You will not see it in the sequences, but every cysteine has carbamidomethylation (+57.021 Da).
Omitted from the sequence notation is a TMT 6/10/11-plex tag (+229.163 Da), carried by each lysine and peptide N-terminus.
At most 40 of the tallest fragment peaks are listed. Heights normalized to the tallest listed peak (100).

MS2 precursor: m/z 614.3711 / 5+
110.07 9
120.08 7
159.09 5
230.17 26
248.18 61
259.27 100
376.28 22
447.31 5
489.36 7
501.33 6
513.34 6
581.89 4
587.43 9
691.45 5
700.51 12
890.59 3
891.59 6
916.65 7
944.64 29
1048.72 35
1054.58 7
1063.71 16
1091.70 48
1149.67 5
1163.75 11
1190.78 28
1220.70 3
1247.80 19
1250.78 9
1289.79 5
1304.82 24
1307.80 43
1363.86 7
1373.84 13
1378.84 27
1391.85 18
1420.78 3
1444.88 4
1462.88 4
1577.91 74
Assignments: 376.28 (y1); 489.36 (y2); 691.45 (y4); 1048.72 (y5); 587.43 (b1); 700.51 (b2); 944.64 (b4); 1091.70 (b5); 1190.78 (b6); 1247.80 (b7); 1304.82 (b8); 1391.85 (b9); 1462.88 (b10); 1577.91 (b11); 1289.79 (y8-NH3); 1373.84 (b9-H2O); 1444.88 (b10-H2O); 916.65 (a4); 1063.71 (a5); 1363.86 (a9); 120.08 (immonium F); 230.17 (intact tag)
Leading candidate: KIPFFVGGSADLAGSNKTTIK
P(correct): 0.99
Mods: only the fixed ones | Calculated mass: 3066.8253 Da | Explained intensity: 57% | From protein: Transketolase (tkt, P45694) | Protein's organism: Bacillus subtilis | Neutral mass: 3066.819 Da | Order taken from the database: P3-F4, L12-N16

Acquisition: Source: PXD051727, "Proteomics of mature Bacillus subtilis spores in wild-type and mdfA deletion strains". Species sampled: Bacillus subtilis PY79. Sample details: strain: PY79; material: mature spores; extract: high pH reversed-phase peptide fraction; fraction: 8. For digestion, trypsin was used. Instrument = Orbitrap Fusion.